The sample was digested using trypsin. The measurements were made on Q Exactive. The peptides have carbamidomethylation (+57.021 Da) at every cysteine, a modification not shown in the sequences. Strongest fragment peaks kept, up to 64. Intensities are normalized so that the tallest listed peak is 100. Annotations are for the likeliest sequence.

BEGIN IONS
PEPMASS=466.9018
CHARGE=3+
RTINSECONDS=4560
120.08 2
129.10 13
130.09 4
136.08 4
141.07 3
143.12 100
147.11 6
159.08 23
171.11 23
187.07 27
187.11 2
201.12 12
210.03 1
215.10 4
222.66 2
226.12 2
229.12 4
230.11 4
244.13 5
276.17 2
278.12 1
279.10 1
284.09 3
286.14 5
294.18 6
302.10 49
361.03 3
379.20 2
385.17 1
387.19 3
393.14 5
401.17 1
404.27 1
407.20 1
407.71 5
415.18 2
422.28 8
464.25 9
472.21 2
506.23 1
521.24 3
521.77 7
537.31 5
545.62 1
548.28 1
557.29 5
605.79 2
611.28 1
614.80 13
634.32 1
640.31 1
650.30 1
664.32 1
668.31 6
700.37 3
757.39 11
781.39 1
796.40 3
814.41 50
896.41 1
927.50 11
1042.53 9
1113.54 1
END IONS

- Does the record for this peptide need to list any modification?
  Nope.

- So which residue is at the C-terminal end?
  K, that is, lysine.

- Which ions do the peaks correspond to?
  120.08 imm F
129.10 y(1)-H2O
130.09 y(1)-NH3
136.08 imm Y
143.12 a(2)
147.11 y(1)
159.08 internal DA-CO
171.11 b(2)
187.07 internal DA
187.11 internal VD-CO
201.12 internal DL-CO
215.10 internal VD
229.12 internal DL
244.13 internal DK
276.17 y(2)-H2O
278.12 internal GGY
279.10 internal YD
286.14 b(3)
294.18 y(2)
302.10 internal DAD
379.20 y(6) 2+
393.14 internal GGYD
401.17 internal VDAD
404.27 y(3)-H2O
407.20 internal YDK
407.71 y(7) 2+
415.18 internal DADL
422.28 y(3)
464.25 y(8) 2+
472.21 b(5)
521.77 y(9) 2+
537.31 y(4)
548.28 y(10)-H2O 2+
557.29 y(10) 2+
605.79 y(11)-H2O 2+
614.80 y(11) 2+
700.37 y(5)
757.39 y(6)
796.40 y(7)-H2O
814.41 y(7)
927.50 y(8)
1042.53 y(9)

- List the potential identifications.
  AVDADLGGYDKFK
ID confidence: very strong

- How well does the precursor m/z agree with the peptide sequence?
  The error is +0.6 ppm, given a calculated m/z of 466.9015.

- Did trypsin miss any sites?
  The sequence shows 1: after K11.

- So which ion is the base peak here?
  The peak at m/z 143.12 is a(2): the first 2 residues (AV), charge 1+, minus CO.